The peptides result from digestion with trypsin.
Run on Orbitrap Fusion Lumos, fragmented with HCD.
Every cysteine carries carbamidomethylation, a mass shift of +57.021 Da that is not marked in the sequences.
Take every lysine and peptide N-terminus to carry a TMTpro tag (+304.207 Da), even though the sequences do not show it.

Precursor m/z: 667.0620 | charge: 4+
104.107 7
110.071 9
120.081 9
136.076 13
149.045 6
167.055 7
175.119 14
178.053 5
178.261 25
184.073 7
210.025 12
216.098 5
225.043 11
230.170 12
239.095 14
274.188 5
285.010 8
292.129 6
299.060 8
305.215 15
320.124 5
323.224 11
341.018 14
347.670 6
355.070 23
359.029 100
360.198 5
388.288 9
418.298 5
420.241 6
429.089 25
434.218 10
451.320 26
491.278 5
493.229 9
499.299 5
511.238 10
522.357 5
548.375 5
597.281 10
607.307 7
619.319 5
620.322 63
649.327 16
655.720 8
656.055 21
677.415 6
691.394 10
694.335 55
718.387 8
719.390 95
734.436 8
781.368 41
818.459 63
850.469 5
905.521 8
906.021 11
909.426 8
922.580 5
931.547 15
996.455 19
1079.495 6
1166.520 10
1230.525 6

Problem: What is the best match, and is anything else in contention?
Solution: DAEVVLCGGTESM[+15.9949]SQSPYCVR
Est. probability: 0.99

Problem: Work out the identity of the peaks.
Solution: 136.076 imm. Y, 175.119 y1, 216.098 int(SQ), 274.188 y2, 305.215 whole tag, 347.670 y5 2+, 420.241 b1, 434.218 y3, 491.278 b2, 597.281 y4, 620.322 b3, 691.394 a4, 694.335 y5, 719.390 b4, 781.368 y6, 818.459 b5, 909.426 y7, 931.547 b6, 996.455 y8, 1079.495 y9-CH4SO, 1166.520 y10-CH4SO, 1230.525 y10

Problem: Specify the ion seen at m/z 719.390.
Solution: For m/z 719.390, the assignment is b4: the first 4 residues (DAEV), charge 1+.

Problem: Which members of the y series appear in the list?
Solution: y1, y2, y3, y4, y5, y6, y7, y8 and y10.

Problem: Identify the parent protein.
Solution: 3-ketoacyl-CoA thiolase, mitochondrial (Acaa2, Q8BWT1), residues 110 to 130.